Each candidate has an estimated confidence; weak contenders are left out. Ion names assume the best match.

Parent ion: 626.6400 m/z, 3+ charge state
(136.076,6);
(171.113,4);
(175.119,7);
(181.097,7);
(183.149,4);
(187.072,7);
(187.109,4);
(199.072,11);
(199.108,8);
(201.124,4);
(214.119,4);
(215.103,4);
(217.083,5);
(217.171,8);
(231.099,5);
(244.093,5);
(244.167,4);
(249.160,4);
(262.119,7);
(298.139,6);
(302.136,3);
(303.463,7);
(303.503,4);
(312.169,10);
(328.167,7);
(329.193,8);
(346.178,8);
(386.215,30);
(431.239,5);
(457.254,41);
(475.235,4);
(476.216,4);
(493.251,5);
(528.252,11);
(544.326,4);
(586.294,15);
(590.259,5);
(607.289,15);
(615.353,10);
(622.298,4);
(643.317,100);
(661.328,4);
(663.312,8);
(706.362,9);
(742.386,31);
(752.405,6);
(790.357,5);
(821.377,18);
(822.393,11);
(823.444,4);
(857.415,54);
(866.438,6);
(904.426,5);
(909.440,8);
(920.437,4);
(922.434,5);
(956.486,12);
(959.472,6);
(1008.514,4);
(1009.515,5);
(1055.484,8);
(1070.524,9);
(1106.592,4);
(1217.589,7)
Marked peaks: {"y1 +R": 175.12, "y3 +PG": 329.19, "y4 +G": 386.22, "y5 +A": 457.25, "y6 +E": 586.29, "y7 +G": 643.32, "y8 +V": 742.39, "y9 +D": 857.42, "y10 +V": 956.49, "y11 +N": 1070.52, "y12 +F": 1217.59, "b2 +ES": 217.08, "b6": 661.33, "b8 +FN": 922.43, "y3-NH3": 312.17, "b2-H2O": 199.07, "b3-H2O": 298.14, "b8-H2O": 904.43, "PT-CO internal": 171.11, "PT-H2O internal": 181.10, "GE internal": 187.07, "SV internal": 187.11, "PT internal": 199.11, "NV internal": 214.12, "VD internal": 215.10, "FN internal": 262.12, "PTF-H2O internal": 328.17, "PTF internal": 346.18, "FNVD internal": 476.22, "PTFFN internal": 607.29, "PTFFNV internal": 706.36}
Best match: ESVPTFFNVDVGEAGPGR [0.99]
Modifications: none
Theoretical neutral mass: 1876.8955 Da
Mass error: +1.4 ppm
Explained intensity: 69%
Protein match: Filamin-A (cher, Q9VEN1)
Location: 1045-1062
Organism: Drosophila melanogaster
Measured neutral mass: 1876.898 Da
Residues whose order the peaks leave open: E1-S2, V3-F6, P16-G17

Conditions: Organism(s): Drosophila melanogaster. Cells were separated with a subcellular protein fractionation kit with an adapted MNase step, then digested by iST with SP3. Peptides were run on nanoLC C18 with a 50-min gradient and DDA on a Q Exactive HF or Orbitrap Exploris 480. Digestion was done with trypsin. These are HCD spectra acquired on Q Exactive HF.